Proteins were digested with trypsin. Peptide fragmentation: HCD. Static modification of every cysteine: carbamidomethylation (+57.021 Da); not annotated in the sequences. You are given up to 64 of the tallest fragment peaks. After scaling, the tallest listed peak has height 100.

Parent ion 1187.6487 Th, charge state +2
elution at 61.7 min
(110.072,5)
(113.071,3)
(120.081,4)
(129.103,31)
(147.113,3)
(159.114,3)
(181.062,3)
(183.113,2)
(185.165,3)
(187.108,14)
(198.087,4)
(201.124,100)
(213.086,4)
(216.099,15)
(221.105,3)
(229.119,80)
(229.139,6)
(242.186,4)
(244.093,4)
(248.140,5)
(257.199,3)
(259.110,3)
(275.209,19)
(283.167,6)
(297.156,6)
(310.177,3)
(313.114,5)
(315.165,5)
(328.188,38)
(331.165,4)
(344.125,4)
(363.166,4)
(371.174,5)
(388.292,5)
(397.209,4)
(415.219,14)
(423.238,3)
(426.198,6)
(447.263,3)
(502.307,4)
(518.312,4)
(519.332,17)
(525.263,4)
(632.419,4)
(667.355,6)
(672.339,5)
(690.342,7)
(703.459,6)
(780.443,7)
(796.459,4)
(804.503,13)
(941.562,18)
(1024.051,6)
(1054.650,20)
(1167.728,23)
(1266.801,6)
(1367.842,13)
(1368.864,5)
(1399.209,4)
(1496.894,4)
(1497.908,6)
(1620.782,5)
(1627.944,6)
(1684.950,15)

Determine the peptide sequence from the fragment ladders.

Precursor m/z = 1187.6487, charge = 2+, neutral mass = 2373.283 Da.

Start at 19.018 (water plus a proton) and follow the y series from the C-terminus:
y1 147.113: +128.095 = K
y2 275.209: +128.096 = K
y3 388.292: +113.083 = L/I
y4 519.332: +131.040 = M
y5 632.419: +113.087 = L/I
y6 703.459: +71.040 = A
y7 804.503: +101.044 = T
y8 941.562: +137.059 = H
y9 1054.650: +113.088 = L/I
y10 1167.728: +113.078 = L/I
y11 1266.801: +99.073 = V
y12 1367.842: +101.041 = T
y13 1496.894: +129.052 = E
y14 1627.944: +131.050 = M
y15 1684.950: +57.006 = G
Intact peptide (MH+) less the final y ion: 689.34 = a gap that this step does not resolve

The b-ion series, read from the N-terminus, with a start of 1.007 (one proton):
b2 229.119: +228.112 = a gap consistent with D + L/I, or E + V, or M + P
b3 328.188: +99.069 = V
b4 415.219: +87.031 = S
b6 690.342: +275.123 = a gap consistent with F + Q, or K + M(+15.99)

So far the sequence reads [228.112]VS[275.123]GMETVLLHTALMLKK, with masses in place of the unread parts. Leu and Ile weigh the same, so both are written L.

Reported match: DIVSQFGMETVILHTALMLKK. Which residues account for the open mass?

The gap of 228.112 is DI, calculated 228.111.
The gap of 275.123 is QF, calculated 275.127.
Calculated mass 2373.280 Da; observed 2373.283 Da.

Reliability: 99%
Peak identities: 110.07 (imm(H)) | 120.08 (imm(F)) | 129.10 (y1-H2O) | 147.11 (y1) | 159.11 (int. VS-CO) | 187.11 (int. VS) | 198.09 (int. SQ-H2O) | 201.12 (a2) | 216.10 (int. SQ) | 229.12 (b2) | 242.19 (int. LK) | 257.20 (y2-H2O) | 275.21 (y2) | 297.16 (int. VSQ-H2O) | 310.18 (b3-H2O) | 315.17 (int. VSQ) | 328.19 (b3) | 363.17 (int. SQF) | 388.29 (y3) | 397.21 (b4-H2O) | 415.22 (b4) | 423.24 (int. LHTA) | 502.31 (y4-NH3) | 519.33 (y4) | 525.26 (b5-H2O) | 632.42 (y5) | 672.34 (b6-H2O) | 690.34 (b6) | 703.46 (y6) | 804.50 (y7) | 941.56 (y8) | 1024.05 (y18++) | 1054.65 (y9) | 1167.73 (y10) | 1266.80 (y11) | 1367.84 (y12) | 1496.89 (y13) | 1497.91 (y13 isotope) | 1627.94 (y14) | 1684.95 (y15)